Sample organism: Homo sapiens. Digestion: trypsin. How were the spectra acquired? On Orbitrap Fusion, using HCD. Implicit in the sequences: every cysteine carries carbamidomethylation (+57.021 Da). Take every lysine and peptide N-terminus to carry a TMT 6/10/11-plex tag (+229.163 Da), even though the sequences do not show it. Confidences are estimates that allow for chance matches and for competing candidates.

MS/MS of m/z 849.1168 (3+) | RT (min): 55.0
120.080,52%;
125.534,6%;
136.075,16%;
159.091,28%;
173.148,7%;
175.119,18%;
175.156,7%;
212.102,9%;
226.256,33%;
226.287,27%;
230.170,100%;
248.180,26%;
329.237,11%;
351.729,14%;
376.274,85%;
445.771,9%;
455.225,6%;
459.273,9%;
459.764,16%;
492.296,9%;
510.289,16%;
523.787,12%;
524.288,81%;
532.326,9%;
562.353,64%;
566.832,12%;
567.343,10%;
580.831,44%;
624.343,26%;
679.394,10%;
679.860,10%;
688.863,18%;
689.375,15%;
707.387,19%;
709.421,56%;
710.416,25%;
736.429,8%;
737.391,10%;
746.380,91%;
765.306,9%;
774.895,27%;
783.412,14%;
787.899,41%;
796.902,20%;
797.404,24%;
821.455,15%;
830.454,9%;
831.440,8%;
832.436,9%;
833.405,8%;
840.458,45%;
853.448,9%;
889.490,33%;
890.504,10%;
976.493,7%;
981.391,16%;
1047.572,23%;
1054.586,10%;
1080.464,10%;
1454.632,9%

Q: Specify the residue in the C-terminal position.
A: Lysine (K)

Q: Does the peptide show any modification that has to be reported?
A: The answer is no.

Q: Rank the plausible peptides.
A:
1. KDSEEISEDTLMFWK, high, 99%

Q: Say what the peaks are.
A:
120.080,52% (Imm-F);
125.534,6% (n/a);
136.075,16% (n/a);
159.091,28% (Imm-W);
173.148,7% (n/a);
175.119,18% (n/a);
175.156,7% (n/a);
212.102,9% (n/a);
226.256,33% (n/a);
226.287,27% (n/a);
230.170,100% (intact tag);
248.180,26% (n/a);
329.237,11% (n/a);
351.729,14% (b2 2+);
376.274,85% (y1);
445.771,9% (n/a);
455.225,6% (n/a);
459.273,9% (n/a);
459.764,16% (b4 2+);
492.296,9% (n/a);
510.289,16% (n/a);
523.787,12% (n/a);
524.288,81% (b5 2+);
532.326,9% (n/a);
562.353,64% (y2);
566.832,12% (n/a);
567.343,10% (n/a);
580.831,44% (b6 2+);
624.343,26% (b7 2+);
679.394,10% (n/a);
679.860,10% (b8-H2O 2+);
688.863,18% (b8 2+);
689.375,15% (n/a);
707.387,19% (n/a);
709.421,56% (y3);
710.416,25% (n/a);
736.429,8% (n/a);
737.391,10% (n/a);
746.380,91% (b9 2+);
765.306,9% (n/a);
774.895,27% (n/a);
783.412,14% (n/a);
787.899,41% (b10-H2O 2+);
796.902,20% (b10 2+);
797.404,24% (b10 2+ 13C);
821.455,15% (n/a);
830.454,9% (n/a);
831.440,8% (n/a);
832.436,9% (n/a);
833.405,8% (n/a);
840.458,45% (y4);
853.448,9% (b11 2+);
889.490,33% (n/a);
890.504,10% (n/a);
976.493,7% (n/a);
981.391,16% (n/a);
1047.572,23% (b5);
1054.586,10% (y6);
1080.464,10% (n/a);
1454.632,9% (n/a)